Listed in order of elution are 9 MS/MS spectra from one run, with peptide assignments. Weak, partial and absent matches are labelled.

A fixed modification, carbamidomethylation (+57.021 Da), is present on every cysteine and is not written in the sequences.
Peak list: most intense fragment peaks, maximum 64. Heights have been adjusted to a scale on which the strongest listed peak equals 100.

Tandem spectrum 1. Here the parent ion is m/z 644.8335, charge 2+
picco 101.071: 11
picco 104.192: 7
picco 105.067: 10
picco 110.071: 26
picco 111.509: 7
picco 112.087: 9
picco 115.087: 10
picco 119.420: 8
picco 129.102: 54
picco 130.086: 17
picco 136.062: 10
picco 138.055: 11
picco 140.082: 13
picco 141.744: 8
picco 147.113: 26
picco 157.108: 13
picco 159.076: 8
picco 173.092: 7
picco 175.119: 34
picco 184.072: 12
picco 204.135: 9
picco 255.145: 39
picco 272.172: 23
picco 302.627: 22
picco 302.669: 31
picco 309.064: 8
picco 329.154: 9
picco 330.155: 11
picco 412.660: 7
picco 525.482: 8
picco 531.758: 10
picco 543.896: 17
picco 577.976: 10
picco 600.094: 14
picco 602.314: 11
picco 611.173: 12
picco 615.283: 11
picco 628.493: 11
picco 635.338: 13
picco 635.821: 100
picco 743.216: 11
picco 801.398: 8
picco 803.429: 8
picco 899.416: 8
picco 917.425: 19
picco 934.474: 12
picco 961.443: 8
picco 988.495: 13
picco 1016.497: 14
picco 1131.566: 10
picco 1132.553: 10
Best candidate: RAVCGGGATSVPR as its M+1 isotope
Probability: 0.90
Runners-up: none
Chemical formula: C51H90N20O17S
Intensity explained: 36%
Taxon: Echinococcus multilocularis
Annotation:
mz,ion
635.82,prec-NH3^2
255.15,y2-NH3
175.12,y1
272.17,y2
917.43,b10
1016.50,b11
157.11,y1-H2O
988.50,a11
1131.57,y12
112.09,imm R-NH3
899.42,b10-H2O
961.44,y10

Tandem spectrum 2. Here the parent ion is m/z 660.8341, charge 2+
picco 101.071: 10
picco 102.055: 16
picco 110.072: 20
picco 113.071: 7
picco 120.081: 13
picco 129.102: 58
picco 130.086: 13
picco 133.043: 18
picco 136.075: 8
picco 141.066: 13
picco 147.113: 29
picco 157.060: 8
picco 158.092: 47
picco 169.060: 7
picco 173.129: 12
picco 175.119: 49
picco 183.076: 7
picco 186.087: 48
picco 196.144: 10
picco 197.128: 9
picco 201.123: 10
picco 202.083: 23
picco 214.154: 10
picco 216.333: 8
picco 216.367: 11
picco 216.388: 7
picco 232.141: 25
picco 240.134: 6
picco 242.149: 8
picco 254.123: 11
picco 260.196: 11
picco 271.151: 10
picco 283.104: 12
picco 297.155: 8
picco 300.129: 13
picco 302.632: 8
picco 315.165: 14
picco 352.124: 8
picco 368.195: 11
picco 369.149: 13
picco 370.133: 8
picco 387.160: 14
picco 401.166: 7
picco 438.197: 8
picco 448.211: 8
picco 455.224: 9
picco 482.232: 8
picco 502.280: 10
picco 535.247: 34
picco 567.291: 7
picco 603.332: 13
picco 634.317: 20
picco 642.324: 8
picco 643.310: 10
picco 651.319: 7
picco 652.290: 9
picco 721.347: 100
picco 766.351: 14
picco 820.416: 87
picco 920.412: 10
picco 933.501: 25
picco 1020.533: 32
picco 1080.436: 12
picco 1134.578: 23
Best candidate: NANSLVSVSSEGR as its M+1 isotope
Probability: 0.99
Runners-up: none
Chemical formula: C52H90N18O22
Intensity explained: 59%
Taxon: Echinococcus multilocularis
Annotation:
mz,ion
721.35,y7
820.42,y8
175.12,y1
186.09,b2
158.09,a2
535.25,y5
1020.53,y10
232.14,y2
933.50,y9
202.08,NS internal
1134.58,y11
634.32,y6
102.06,imm E
387.16,b4
315.17,NSL internal
300.13,b3
369.15,b4-H2O
283.10,b3-NH3
173.13,SL-CO internal
201.12,SL internal
297.16,NSL-H2O internal
448.21,y4
482.23,b5-H2O
370.13,b4-NH3
169.06,b2-NH3

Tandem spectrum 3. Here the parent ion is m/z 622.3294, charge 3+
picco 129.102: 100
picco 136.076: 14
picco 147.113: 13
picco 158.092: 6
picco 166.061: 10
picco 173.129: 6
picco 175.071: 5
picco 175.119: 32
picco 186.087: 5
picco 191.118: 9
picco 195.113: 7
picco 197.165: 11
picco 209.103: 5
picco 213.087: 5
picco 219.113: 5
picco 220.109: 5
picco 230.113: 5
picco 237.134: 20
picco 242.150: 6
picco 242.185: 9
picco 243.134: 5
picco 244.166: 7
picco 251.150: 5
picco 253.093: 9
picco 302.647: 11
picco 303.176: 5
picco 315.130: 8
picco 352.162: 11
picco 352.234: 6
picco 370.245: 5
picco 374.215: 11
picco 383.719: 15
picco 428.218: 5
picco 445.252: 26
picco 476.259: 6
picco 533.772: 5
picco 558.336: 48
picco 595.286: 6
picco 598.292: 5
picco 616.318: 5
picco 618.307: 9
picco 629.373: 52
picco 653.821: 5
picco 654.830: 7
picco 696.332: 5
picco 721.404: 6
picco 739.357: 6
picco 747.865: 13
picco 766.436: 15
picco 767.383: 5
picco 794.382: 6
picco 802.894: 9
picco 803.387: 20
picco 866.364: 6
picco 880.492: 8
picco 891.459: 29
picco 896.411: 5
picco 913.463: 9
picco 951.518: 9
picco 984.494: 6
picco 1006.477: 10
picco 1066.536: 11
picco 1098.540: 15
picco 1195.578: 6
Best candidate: KLQGELEDANHALAAQR as its M+1 isotope
Probability: 0.99
Runners-up: none
Chemical formula: C78H130N26O27
Intensity explained: 54%
Taxon: Echinococcus multilocularis
Annotation:
mz,ion
629.37,y6
558.34,y5
175.12,y1
445.25,y4
803.39,y15-NH3^2
1098.54,b10
383.72,y7^2
766.44,y7
747.87,y14^2
374.22,y3
1066.54,y10
618.31,b11^2
242.19,b2
951.52,y9
802.89,y15-H2O^2
913.46,b8
315.13,QGE internal
654.83,y12^2
352.23,b3-H2O
158.09,y1-NH3
739.36,y14-NH3^2
1195.58,y11
476.26,y9^2
984.49,b9
242.15,LQ internal
533.77,y10^2
243.13,EL internal
209.10,HA internal
186.09,QG internal
653.82,b12^2
598.29,y11^2
370.25,b3
616.32,prec-NH3^3
303.18,y2

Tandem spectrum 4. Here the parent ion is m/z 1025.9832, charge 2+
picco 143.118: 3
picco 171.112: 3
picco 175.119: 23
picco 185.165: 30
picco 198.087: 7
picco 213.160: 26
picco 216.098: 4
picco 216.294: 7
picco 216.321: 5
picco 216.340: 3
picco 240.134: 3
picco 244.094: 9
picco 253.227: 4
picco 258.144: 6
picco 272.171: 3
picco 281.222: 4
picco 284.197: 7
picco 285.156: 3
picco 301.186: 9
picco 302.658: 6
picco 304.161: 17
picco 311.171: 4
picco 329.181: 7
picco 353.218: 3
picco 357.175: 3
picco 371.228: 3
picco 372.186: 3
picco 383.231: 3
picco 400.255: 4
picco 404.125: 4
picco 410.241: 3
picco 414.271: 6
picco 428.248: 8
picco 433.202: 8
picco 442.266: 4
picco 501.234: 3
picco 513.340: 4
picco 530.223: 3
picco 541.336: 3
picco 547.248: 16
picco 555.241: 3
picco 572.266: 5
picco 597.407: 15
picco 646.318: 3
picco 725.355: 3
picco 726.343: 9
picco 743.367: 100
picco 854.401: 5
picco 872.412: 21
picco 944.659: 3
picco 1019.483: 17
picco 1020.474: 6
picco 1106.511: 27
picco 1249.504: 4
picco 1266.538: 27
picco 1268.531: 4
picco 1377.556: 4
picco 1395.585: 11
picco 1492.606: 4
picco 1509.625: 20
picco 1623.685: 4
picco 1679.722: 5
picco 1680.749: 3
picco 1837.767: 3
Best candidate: LVASGLNECSFEPVNEER as its M+1 isotope
Probability: 0.99
Runners-up: none
Chemical formula: C86H136N24O32S
Intensity explained: 82%
Taxon: Echinococcus multilocularis
Annotation:
mz,ion
743.37,y6
185.17,a2
1106.51,y9
1266.54,y10
213.16,b2
175.12,y1
872.41,y7
1509.63,y12
1019.48,y8
304.16,y2
547.25,y4
1395.59,y11
726.34,y6-NH3
244.09,NE internal
433.20,y3
428.25,b5
329.18,ASGL internal
284.20,b3
198.09,ASG-H2O internal
258.14,VAS internal
1679.72,y14
854.40,y7-H2O
311.17,PVN internal
400.26,a5
404.13,NEC internal
513.34,a6
216.10,ASG internal
1249.50,y10-NH3
1492.61,y12-NH3
240.13,VAS-H2O internal
725.36,y6-H2O
171.11,VA internal
530.22,y4-NH3
410.24,b5-H2O
372.19,SGLN internal
143.12,VA-CO internal
541.34,b6
285.16,GLN internal
646.32,y5
357.18,LNE internal
353.22,b4-H2O
371.23,b4

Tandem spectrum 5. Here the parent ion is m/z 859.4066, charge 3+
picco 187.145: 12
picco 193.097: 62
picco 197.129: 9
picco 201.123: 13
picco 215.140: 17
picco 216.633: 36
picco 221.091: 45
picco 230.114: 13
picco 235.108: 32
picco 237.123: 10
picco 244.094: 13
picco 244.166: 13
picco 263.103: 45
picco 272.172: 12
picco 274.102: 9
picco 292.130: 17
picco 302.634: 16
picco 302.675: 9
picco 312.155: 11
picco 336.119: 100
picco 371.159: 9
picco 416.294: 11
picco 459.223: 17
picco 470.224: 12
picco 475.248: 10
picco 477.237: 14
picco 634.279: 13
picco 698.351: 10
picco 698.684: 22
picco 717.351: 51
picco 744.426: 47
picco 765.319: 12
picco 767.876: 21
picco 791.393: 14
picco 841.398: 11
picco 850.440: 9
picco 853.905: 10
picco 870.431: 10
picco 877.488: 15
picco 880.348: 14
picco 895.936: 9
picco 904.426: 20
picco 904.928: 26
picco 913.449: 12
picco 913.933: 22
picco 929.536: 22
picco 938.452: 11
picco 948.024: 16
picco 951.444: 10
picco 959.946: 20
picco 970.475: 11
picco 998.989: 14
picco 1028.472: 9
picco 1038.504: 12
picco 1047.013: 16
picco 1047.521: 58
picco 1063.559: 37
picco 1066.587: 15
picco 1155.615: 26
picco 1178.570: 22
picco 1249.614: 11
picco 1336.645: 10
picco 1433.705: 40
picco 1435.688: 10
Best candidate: GYDFPGISDQEN[Deamidated]WHGKPLGTSAAK
Probability: 0.60
Runners-up: GYDFPGISDQ[Deamidated]ENWHGKPLGTSAAK (0.30); something else (0.10)
The doubt is over which residue is modified.
Annotation (first sequence):
mz,ion
336.12,b3
193.10,a2
1047.52,y20^2
744.43,y8
221.09,b2
904.93,y17-H2O^2
929.54,y10
1178.57,y22^2
913.93,y17^2
1066.59,y11
998.99,y19^2
230.11,SAA internal
201.12,y2-NH3
1038.50,y20-H2O^2
470.22,PGISD internal
970.48,y18^2
870.43,y16^2
Another precursor seems to contribute: FDLTYQTGDTPSADGECSTILKR, charge 3, m/z 859.07; its peaks: b2 263.10, b4 477.24, y7 877.49, y9 1063.56, y11 1249.61, y12 1336.65, y13 1433.71

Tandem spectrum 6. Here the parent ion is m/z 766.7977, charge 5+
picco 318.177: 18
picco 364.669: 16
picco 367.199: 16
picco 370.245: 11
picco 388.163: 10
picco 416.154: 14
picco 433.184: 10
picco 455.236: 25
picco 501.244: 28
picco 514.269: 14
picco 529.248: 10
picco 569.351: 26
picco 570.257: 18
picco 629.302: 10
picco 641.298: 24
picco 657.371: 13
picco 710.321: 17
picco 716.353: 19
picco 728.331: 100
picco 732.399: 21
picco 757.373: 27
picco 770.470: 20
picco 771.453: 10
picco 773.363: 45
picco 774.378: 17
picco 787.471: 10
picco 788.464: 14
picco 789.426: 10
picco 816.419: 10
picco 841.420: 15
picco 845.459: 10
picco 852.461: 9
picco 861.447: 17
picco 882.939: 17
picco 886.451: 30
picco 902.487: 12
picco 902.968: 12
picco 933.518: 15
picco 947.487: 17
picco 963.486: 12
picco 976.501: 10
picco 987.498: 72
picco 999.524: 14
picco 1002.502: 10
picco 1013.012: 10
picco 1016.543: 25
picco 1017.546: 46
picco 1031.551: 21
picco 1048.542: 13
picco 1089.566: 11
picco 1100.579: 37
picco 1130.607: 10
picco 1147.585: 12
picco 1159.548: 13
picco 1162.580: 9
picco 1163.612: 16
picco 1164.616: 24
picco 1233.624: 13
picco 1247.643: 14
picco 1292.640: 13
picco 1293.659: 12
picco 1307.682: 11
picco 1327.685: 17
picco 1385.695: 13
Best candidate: KQIWTLYTEEKNPTAFLLQNHLGNFLSADHNGK as its M+2 isotope
Probability: 0.75
Runners-up: KQIWTLYTEEKN[Deamidated]PTAFLLQNHLGNFLSADHNGK as its M+1 isotope (0.25)
Either deamidation, or the instrument picked a heavier isotope.
Taxon: Echinococcus multilocularis
Annotation (first sequence):
mz,ion
728.33,y7
1017.55,b8-NH3
455.24,y4
1016.54,b8-H2O
1164.62,b9 isotope
641.30,y6
318.18,y3
570.26,y5
947.49,b24^3
710.32,y7-H2O
882.94,y16^2
364.67,y7^2
1163.61,b9
841.42,y8
933.52,b7
657.37,b5
1048.54,y19^2
1159.55,y11
1292.64,b10
1147.59,y21^2
370.25,b3
816.42,b13^2
1013.01,y18^2

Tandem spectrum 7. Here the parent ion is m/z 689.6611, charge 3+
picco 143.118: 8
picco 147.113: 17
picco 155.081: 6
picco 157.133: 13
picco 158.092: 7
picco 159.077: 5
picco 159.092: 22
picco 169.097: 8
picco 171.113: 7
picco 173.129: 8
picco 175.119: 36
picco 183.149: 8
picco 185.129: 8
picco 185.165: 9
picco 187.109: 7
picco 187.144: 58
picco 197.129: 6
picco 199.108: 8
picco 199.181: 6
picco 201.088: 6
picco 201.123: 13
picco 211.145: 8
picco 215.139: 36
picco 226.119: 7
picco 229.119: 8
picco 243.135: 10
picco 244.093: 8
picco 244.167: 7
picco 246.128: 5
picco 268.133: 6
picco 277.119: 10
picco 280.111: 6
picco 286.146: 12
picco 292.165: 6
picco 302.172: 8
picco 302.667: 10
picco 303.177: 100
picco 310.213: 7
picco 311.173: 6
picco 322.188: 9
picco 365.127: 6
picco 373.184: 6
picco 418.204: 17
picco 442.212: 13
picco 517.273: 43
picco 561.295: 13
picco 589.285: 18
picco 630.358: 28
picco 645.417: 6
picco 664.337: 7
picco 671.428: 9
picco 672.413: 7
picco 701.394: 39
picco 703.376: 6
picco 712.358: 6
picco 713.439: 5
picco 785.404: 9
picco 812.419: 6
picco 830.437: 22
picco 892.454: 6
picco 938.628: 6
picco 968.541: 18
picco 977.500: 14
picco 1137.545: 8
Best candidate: TLSPTWNECFEAIVDQR as its M+1 isotope
Probability: 0.98
Runners-up: none
Chemical formula: C90H136N24O30S
Intensity explained: 62%
Taxon: Echinococcus multilocularis
Annotation:
mz,ion
303.18,y2
187.14,a2
517.27,y4
701.39,y6
175.12,y1
215.14,b2
630.36,y5
830.44,y7
159.09,imm W
418.20,y3
977.50,y8
157.13,AI-CO internal
201.12,LS internal
277.12,FE internal
302.17,b3
199.11,PT internal
185.13,AI internal
1137.55,y9
173.13,LS-CO internal
244.09,NE internal
171.11,PT-CO internal
158.09,y1-NH3
197.13,b2-H2O
201.09,EA internal
812.42,y7-H2O

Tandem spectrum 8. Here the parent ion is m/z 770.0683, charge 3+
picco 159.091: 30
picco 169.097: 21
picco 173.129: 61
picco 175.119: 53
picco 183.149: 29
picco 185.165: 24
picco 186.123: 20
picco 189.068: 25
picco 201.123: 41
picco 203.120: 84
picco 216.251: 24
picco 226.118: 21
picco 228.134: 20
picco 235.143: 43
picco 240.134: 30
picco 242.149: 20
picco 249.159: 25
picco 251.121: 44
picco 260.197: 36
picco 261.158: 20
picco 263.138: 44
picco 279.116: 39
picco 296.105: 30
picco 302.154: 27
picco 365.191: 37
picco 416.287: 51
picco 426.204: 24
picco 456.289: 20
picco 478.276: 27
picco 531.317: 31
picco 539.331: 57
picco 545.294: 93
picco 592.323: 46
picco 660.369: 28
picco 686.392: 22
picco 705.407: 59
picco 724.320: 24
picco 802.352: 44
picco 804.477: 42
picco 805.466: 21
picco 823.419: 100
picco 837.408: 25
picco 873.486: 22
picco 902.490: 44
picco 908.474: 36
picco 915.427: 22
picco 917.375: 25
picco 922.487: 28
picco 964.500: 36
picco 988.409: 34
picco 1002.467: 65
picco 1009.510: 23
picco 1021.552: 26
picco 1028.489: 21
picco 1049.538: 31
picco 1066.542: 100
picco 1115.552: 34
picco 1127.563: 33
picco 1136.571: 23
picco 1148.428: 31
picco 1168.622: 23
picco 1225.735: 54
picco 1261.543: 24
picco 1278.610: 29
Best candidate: LNHINIVCYLGSVYEDGVLK as its M+2 isotope
Probability: 0.99
Runners-up: none
Chemical formula: C104H164N26O31S
Intensity explained: 29%
Taxon: Echinococcus multilocularis
Annotation:
mz,ion
823.42,y7
1066.54,y10
705.41,b6
416.29,y4
592.32,b5
804.48,b7
365.19,b3
964.50,b8
260.20,y2
1127.56,b9
531.32,y5
922.49,y8
478.28,b4
1009.51,y9
228.13,b2

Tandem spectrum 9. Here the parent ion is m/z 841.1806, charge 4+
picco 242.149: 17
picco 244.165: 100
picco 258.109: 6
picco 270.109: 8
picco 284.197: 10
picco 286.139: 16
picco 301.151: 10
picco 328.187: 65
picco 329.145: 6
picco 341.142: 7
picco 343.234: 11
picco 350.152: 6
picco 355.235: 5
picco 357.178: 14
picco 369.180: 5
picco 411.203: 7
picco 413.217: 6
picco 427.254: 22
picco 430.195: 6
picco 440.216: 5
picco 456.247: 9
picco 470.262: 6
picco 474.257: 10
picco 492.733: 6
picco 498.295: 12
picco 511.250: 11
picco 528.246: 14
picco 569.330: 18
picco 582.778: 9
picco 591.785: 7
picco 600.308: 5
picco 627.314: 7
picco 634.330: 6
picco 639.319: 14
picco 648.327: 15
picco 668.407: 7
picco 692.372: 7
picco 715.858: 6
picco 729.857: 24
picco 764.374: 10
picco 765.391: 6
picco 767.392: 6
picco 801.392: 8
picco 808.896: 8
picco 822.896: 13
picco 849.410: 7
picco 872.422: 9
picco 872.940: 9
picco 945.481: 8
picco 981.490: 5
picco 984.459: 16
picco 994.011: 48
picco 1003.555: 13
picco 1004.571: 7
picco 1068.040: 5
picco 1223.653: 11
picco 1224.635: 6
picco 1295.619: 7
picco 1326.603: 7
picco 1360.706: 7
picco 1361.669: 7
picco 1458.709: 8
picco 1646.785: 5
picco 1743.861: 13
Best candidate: DVIVAAVDATANSFPPAFDVHGYPTIYWVPK as its M+1 isotope
Probability: 0.90
Runners-up: none
Chemical formula: C160H230N36O44
Intensity explained: 56%
Taxon: Echinococcus multilocularis
Annotation:
mz,ion
244.17,y2
328.19,b3
994.01,y17^2
427.25,b4
569.33,b6
242.15,VAA internal
286.14,AVD internal
528.25,PPAFD internal
357.18,AAVD internal
1003.56,y8
498.30,b5
343.23,y3
1223.65,y10
284.20,IVA internal
945.48,y16^2
1458.71,y27-H2O^2
627.31,PPAFDV internal
1360.71,y11
668.41,b7
692.37,y5
413.22,FPPA internal
350.15,YW internal
355.24,IVAA internal

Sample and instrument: The sample is from Echinococcus multilocularis. The study characterises the proteome of in vitro grown Echinococcus multilocularis metacestodes, comparing vesicle tissue, vesicle fluid and conditioned culture medium, plus vesicle fluid from infected mice, and uses targeted proteomics to follow uptake of HA-tagged antigen B subunits. Sample details: material: metacestode vesicle tissue; method: nanoLC C18, Q Exactive, data-dependent label-free. Peptides were produced with trypsin as the protease. Fragmentation: HCD.